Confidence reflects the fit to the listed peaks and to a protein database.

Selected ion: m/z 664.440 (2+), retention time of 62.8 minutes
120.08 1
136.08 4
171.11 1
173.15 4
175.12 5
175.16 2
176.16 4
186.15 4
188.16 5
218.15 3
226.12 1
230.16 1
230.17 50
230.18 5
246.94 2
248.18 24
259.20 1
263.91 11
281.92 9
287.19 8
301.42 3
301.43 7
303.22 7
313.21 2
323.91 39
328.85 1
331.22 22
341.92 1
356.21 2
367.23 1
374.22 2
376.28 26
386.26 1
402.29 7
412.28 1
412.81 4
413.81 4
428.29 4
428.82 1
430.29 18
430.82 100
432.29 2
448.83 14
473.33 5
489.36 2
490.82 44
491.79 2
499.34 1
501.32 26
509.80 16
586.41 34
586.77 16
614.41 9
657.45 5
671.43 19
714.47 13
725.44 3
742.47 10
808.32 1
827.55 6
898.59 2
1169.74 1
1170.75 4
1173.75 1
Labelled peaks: 376.28 y1 +K[+229.1629]; 489.36 y2 +L; 586.41 y3 +P; 657.45 y4 +A; 714.47 y5 +G; 827.55 y6 +L; 898.59 y7 +A; 331.22 b1 +[+229.1629]-T; 430.29 b2 +V; 501.32 b3 +A; 614.41 b4 +L; 671.43 b5 +G; 742.47 b6 +A; 490.82 y8-NH3++; 412.28 b2-H2O; 303.22 a1; 402.29 a2; 473.33 a3; 171.11 int(VA); 226.12 int(GAP); 230.17 cleaved tag
Candidate peptides:
* [+229.1629]-TVALGAPLK[+229.1629] [firm]
Mods: a TMT 6/10/11-plex tag on the N-terminus and a TMT 6/10/11-plex tag on K9
Calculated monoisotopic mass: 1326.8641 Da
Explained intensity: 48%
Backbone bonds with an ion: 8 of 8
Residues whose order the peaks leave open: none

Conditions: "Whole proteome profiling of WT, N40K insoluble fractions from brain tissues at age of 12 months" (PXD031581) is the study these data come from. Origin (species): Mus musculus. Recorded for this sample: run type: fraction series; material: hippocampus; time: 12 months of age; extract: RIPA-insoluble fraction (8 M urea, 2% SDS); tmt mix: wild type and N40K transgenic; fraction: 28. Digest: trypsin. Precursors were fragmented using HCD; instrument: Q Exactive HF.